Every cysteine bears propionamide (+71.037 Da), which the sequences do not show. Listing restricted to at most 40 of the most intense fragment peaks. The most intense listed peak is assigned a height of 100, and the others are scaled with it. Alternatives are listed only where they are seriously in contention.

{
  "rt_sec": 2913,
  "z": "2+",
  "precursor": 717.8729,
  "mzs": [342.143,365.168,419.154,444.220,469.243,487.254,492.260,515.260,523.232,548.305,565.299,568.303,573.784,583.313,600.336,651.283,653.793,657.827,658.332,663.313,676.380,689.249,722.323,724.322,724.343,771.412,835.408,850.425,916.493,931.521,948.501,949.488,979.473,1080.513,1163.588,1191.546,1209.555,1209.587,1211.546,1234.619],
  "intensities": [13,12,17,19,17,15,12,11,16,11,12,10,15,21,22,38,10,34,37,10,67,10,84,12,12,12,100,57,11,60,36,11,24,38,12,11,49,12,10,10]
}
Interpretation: SLATNLLAQNM(ox)SR (prob. 99%)
Mods: oxidation on M11
Mass error: +1.1 ppm
Bond coverage: 7 of 12
Protein: 1-phosphatidylinositol 4,5-bisphosphate phosphodiesterase beta-1 (PLCB1, Q9NQ66)
Residues: 136-148
Peak annotations:
b5-H2O 469.243
b5 487.254
y4 523.232
y10-NH3²⁺ 573.784
b6-NH3 583.313
b6 600.336
y5 651.283
y6-CH4SO 658.332
y6 722.323
y7-CH4SO 771.412
y7 835.408
y8 948.501
y10 1163.588
y11 1234.619

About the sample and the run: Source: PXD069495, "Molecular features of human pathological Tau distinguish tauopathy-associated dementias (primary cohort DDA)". Source species: Homo sapiens. Experimental condition: material: cerebral cortex; clinical group: chronic traumatic encephalopathy; extract: sarkosyl-insoluble fraction. Enzyme used for proteolysis: trypsin. MS used: timsTOF Pro.